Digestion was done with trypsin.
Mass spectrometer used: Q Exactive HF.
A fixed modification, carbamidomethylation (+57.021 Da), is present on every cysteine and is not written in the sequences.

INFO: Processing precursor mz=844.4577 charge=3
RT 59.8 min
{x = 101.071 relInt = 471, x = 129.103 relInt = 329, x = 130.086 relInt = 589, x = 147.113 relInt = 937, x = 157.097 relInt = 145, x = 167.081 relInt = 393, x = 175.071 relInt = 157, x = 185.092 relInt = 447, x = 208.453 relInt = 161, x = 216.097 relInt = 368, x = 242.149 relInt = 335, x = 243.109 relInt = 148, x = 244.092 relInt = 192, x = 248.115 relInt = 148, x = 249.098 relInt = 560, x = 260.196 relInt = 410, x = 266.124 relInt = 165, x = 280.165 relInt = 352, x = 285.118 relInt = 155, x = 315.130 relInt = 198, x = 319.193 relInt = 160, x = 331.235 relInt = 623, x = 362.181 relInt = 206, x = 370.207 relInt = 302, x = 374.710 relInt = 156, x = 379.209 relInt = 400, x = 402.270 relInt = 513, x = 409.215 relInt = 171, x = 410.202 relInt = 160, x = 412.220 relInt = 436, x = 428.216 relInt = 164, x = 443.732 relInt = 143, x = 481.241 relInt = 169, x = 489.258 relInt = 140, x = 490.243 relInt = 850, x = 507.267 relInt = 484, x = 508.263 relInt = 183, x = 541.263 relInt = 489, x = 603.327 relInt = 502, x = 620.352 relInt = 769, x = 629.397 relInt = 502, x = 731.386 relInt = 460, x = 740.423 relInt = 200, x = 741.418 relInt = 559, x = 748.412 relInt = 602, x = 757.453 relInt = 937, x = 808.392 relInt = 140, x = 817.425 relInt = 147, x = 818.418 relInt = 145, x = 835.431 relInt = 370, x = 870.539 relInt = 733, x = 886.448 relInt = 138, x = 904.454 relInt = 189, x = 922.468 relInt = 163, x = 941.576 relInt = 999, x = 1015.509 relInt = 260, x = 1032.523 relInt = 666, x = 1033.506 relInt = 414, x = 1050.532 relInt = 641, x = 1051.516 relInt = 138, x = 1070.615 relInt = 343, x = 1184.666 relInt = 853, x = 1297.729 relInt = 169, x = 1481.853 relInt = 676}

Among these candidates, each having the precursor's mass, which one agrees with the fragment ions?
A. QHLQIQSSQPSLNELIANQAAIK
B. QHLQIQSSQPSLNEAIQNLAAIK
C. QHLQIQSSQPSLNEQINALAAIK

Answer: B (QHLQIQSSQPSLNEAIQNLAAIK).

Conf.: very strong, 99%
Matched peaks: 101.071 [a1], 129.103 [y1-H2O], 130.086 [y1-NH3], 147.113 [y1], 157.097 [int(PS-CO)], 167.081 [int(PS-H2O)], 175.071 [int(SS)], 185.092 [int(PS)], 216.097 [int(QS)], 242.149 [int(LQ)], 243.109 [int(QN)], 244.092 [int(NE)], 248.115 [b2-H2O], 249.098 [b2-NH3], 260.196 [y2], 266.124 [b2], 315.130 [int(NEA)], 331.235 [y3], 362.181 [b3-NH3], 370.207 [int(QIQ)], 374.710 [b6++], 379.209 [b3], 402.270 [y4], 409.215 [b7-H2O++], 412.220 [int(PSLN)], 428.216 [int(LNEA)], 489.258 [b4-H2O], 490.243 [b4-NH3], 507.267 [b4], 541.263 [int(PSLNE)], 603.327 [b5-NH3], 620.352 [b5], 629.397 [y6], 731.386 [b13++], 740.423 [y7-NH3], 741.418 [y14++], 748.412 [b6], 757.453 [y7], 817.425 [b7-H2O], 818.418 [b7-NH3], 835.431 [b7], 870.539 [y8], 904.454 [b8-H2O], 922.468 [b8], 941.576 [y9], 1032.523 [b9-H2O], 1033.506 [b9-NH3], 1050.532 [b9], 1070.615 [y10], 1184.666 [y11], 1297.729 [y12], 1481.853 [y14]